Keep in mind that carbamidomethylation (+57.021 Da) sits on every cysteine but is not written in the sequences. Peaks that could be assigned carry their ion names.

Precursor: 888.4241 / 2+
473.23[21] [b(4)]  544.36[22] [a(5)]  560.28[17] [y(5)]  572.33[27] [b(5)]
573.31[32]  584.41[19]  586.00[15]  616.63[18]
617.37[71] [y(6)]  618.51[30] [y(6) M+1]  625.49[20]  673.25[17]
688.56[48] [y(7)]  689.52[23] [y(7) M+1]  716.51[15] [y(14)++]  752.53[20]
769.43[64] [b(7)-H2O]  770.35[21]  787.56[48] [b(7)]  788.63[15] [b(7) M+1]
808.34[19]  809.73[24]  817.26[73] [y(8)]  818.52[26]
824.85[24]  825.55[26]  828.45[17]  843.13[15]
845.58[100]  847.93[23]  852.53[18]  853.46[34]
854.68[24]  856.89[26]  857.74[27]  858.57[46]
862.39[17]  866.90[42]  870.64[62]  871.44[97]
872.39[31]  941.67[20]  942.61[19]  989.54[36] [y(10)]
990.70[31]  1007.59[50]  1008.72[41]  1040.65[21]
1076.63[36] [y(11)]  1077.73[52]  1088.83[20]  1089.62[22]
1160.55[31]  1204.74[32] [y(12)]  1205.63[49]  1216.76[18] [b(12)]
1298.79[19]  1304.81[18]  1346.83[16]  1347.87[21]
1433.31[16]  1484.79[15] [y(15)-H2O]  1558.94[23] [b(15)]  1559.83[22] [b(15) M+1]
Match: [+43.0058]-TEAQVQSTAEAGQDVAK, 0.85; else something unlisted, 0.15
PTMs: carbamylation on the N-terminus; Bond coverage: 10 of 16; Source protein: Dihydrolipoyllysine-residue acetyltransferase component of pyruvate dehydrogenase complex (pdhC, P21883); Protein positions: 97-113; Order not shown by the fragments: T1-A3, T8-A9, Q13-V15, A16-K17

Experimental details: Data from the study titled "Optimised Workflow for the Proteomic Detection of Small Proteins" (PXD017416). Organism of origin: Bacillus subtilis subsp. subtilis str. 168. The sample: strain: 168 trp+; material: cells; extract: Lys-C digest; method: LTQ Orbitrap Elite, CID. Fragmentation by CID. MS2 resolution: low (0.5 m/z tolerance).